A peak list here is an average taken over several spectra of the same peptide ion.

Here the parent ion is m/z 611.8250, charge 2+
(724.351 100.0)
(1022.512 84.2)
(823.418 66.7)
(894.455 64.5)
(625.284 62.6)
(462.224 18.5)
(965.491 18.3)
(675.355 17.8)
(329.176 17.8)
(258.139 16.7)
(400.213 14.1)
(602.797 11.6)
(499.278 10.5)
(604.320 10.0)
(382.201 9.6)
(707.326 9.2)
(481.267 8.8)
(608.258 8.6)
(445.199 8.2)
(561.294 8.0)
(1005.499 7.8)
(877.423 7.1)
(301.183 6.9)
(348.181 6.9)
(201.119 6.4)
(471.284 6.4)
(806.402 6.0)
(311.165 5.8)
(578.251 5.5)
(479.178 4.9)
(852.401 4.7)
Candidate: SLGAAVVYNNSK, near certain
PTMs: none
Formula: C53H87N15O18
Calculated monoisotopic mass: 1221.6354 Da
Matched intensity: 89%
Bonds covered: 8 of 11
Fragment assignments: 201.119 -> b2, 258.139 -> b3, 301.183 -> a4, 311.165 -> b4-H2O, 329.176 -> b4, 348.181 -> y3, 382.201 -> b5-H2O, 400.213 -> b5, 445.199 -> y4-NH3, 462.224 -> y4, 471.284 -> a6, 479.178 -> int. YNNS, 481.267 -> b6-H2O, 499.278 -> b6, 608.258 -> y5-NH3, 625.284 -> y5, 707.326 -> y6-NH3, 724.351 -> y6, 823.418 -> y7, 877.423 -> y8-NH3, 894.455 -> y8, 965.491 -> y9, 1022.512 -> y10

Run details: This one is from Zea mays. The peptide ions were fragmented by CID.